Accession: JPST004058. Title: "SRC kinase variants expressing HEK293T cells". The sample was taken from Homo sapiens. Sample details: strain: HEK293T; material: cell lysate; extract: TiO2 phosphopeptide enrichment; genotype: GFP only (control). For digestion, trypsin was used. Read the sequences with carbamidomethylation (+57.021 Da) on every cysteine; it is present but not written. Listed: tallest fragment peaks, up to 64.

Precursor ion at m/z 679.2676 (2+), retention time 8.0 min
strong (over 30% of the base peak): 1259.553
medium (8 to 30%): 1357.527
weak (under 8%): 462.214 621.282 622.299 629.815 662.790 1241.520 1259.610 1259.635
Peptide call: GS[Phospho]RVDGEDEEGK (prob. 60%)
Precursor neutral mass: 1356.521 Da
Assignments:
462.214  y4
1357.527  precursor